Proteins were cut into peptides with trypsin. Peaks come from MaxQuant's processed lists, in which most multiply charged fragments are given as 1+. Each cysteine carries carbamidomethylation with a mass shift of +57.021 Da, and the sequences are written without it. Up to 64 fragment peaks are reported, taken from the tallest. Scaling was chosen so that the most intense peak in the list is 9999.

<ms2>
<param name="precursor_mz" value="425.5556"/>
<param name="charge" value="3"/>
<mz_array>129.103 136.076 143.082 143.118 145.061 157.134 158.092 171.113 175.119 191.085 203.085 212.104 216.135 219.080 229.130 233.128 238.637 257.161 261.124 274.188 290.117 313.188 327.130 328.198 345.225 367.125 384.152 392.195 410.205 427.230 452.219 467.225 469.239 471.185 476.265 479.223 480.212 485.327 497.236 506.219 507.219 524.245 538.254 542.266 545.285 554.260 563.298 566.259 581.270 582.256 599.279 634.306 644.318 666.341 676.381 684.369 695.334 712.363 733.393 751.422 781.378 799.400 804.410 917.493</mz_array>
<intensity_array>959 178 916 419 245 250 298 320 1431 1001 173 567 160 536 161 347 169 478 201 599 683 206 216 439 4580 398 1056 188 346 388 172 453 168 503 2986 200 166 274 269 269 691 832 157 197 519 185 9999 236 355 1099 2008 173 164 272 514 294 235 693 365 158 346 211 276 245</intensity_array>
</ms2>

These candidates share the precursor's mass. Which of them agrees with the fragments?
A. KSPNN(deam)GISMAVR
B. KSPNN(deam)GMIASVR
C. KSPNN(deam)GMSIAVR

A, sequence KSPNN(deam)GISMAVR.

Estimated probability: 0.95
Assigned peaks: 175.119 = y1, 274.188 = y2, 345.225 = y3, 476.265 = y4, 238.637 = y4^2, 563.298 = y5, 676.381 = y6, 216.135 = b2, 313.188 = b3, 427.230 = b4, 599.279 = b6, 712.363 = b7, 799.400 = b8, 158.092 = y1-NH3, 257.161 = y2-NH3, 328.198 = y3-NH3, 545.285 = y5-H2O, 410.205 = b4-NH3, 524.245 = b5-H2O, 581.270 = b6-H2O, 582.256 = b6-NH3, 695.334 = b7-NH3, 781.378 = b8-H2O, 684.369 = a7, 143.118 = internal GI-CO, 171.113 = internal GI, 191.085 = internal SM-CO, 203.085 = internal MA, 212.104 = internal PN, 219.080 = internal SM, 290.117 = internal SMA, 327.130 = internal PNN(deam), 384.152 = internal PNN(deam)G, 497.236 = internal PNN(deam)GI